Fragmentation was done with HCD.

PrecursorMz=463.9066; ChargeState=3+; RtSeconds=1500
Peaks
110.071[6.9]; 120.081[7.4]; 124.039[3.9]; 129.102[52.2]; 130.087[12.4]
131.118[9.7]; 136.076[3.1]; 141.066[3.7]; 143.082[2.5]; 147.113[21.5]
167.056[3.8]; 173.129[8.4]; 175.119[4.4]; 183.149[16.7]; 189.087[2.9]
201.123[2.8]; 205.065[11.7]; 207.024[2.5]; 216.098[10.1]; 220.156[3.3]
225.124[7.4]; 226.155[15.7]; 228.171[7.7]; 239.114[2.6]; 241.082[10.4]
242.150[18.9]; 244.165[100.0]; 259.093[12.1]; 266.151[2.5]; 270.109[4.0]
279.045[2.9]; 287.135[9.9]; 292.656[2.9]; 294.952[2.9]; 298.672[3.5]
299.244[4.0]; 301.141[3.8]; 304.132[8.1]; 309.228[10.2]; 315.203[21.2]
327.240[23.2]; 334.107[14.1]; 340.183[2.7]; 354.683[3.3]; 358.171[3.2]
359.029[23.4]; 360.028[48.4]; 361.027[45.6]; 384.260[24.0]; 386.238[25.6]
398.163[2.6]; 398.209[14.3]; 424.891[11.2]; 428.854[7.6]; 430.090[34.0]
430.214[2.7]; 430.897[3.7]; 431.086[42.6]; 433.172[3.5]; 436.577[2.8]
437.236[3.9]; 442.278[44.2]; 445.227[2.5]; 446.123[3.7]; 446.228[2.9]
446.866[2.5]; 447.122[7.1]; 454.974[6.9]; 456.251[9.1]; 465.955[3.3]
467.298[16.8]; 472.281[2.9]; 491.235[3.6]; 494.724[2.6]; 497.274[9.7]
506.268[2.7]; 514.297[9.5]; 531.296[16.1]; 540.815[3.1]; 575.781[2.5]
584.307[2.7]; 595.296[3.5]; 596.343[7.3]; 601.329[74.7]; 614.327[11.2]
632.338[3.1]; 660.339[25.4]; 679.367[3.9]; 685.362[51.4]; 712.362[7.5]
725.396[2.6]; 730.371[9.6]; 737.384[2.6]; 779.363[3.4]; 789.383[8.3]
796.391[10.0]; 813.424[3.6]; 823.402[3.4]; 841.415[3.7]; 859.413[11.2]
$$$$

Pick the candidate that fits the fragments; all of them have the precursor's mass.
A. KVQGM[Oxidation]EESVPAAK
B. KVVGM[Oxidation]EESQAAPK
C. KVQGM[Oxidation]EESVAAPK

B fits best.

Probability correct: 0.99
Marked peaks: y2 at 244.165; y6 at 601.329; y1-18 at 129.102; y4 at 386.238; b6 at 660.339; b4 at 384.260; b3 at 327.240; y1 at 147.113; y3 at 315.203; b5-64 at 467.298; b5 at 531.296; y2-18 at 226.155; internal-GM[Oxidation]E at 334.107; y1-17 at 130.087; y8 at 859.413; b3-18 at 309.228; internal-SQA at 287.135; y5-17 at 497.274; y7 at 730.371; y5 at 514.297; b7 at 789.383; internal-VGM[Oxidation] at 304.132; b2 at 228.171; y7-18 at 712.362; b6-64 at 596.343; a3 at 299.244; internal-VGM[Oxidation]E at 433.172; internal-SQAA at 358.171; y6-17^2 at 292.656; y6-17 at 584.307; y8^2 at 430.214; y9-18^2 at 494.724; b5^2 at 266.151